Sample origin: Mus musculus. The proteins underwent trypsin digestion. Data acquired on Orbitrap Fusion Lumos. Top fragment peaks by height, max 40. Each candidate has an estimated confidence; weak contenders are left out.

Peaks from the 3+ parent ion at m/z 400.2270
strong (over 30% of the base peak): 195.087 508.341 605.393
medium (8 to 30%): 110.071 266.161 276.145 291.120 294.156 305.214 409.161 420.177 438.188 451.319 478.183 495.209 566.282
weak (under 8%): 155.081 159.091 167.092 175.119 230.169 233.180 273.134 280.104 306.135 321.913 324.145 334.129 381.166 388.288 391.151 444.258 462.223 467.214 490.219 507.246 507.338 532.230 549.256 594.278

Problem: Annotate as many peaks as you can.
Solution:
451.319 → y(1) +K[TMTpro]
508.341 → y(2) +G
605.393 → y(3) +P
438.188 → b(3) +NWH
495.209 → b(4) +G
594.278 → b(5) +V
420.177 → b(3)-H2O
478.183 → b(4)-NH3
273.134 → a(2)
467.214 → a(4)
566.282 → a(5)
155.081 → PG internal
167.092 → HG-CO internal
195.087 → HG internal
294.156 → HGV internal
324.145 → WH internal
381.166 → WHG internal
110.071 → imm. H
159.091 → imm. W
305.214 → whole tag

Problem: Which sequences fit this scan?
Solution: NWHGVPGK[TMTpro]
Probability: 99%
Could also be: none found

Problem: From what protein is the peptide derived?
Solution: Vitronectin (Vtn, P29788), residues 337 to 344; the same sequence is also encoded elsewhere (other genes: 1).

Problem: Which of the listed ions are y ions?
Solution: y1, y2 and y3.

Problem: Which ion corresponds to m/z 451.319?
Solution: That peak, m/z 451.319, is y(1): the last residue (K), charge 1+.

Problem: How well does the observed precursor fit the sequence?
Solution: m/z calculated: 400.2266. Resulting error: +1.0 ppm.